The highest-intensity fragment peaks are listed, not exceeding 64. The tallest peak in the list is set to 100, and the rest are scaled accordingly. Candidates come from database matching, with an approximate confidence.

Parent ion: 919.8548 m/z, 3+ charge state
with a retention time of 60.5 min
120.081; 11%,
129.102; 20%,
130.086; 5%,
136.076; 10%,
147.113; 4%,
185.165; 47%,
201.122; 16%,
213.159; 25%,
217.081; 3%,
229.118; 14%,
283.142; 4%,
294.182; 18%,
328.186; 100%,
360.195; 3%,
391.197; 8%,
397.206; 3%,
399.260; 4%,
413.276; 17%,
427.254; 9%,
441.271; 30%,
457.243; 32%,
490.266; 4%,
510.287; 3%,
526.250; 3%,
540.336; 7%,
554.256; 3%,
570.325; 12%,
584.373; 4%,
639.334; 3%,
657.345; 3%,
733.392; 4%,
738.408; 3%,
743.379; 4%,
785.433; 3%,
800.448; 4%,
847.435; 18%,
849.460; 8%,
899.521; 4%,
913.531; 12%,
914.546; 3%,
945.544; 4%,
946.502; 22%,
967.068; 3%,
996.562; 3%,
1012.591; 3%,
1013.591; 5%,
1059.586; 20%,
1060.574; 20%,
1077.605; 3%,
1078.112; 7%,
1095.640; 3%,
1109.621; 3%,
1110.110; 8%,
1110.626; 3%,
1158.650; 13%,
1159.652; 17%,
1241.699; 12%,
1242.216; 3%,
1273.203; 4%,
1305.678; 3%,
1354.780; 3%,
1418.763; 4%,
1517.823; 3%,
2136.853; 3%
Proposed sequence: IVDLVSELKKDVLM(+15.99)VLVNYIYFK - near certain, 99%
Modifications: oxidation on M14
Molecular formula: C131H213N27O35S
Calculated mass: 2756.5438 Da
Error: -0.5 ppm
Matched intensity: 80%
Protein match: Kallistatin (SERPINA4, P29622)
Location: 194-216
Observed mass: 2756.543 Da
Peaks accounted for:
120.081,imm(F)
129.102,y1-H2O
130.086,y1-NH3
136.076,imm(Y)
147.113,y1
185.165,a2
201.122,internal DL-CO
213.159,b2
217.081,internal SE
229.118,internal DL
294.182,y2
328.186,b3
360.195,internal VLM(+15.99)
391.197,internal NYI
413.276,a4
427.254,internal VDLV
441.271,b4
457.243,y3
490.266,internal LVNY
540.336,b5
554.256,internal NYIY
570.325,y4
733.392,y5
738.408,b7-H2O
800.448,b14++
847.435,y6
946.502,y7
1059.586,y8
1077.605,y18-CH4SO++
1078.112,y18-CH4SO++ iso1
1109.621,y18++
1158.650,y9
1159.652,y9 iso1
1273.203,y21++
1305.678,y10
1354.780,y11-CH4SO
1418.763,y11
1517.823,y12

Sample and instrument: Sampled organism(s): Homo sapiens. Protease for the digest: trypsin. Precursor fragmentation: HCD.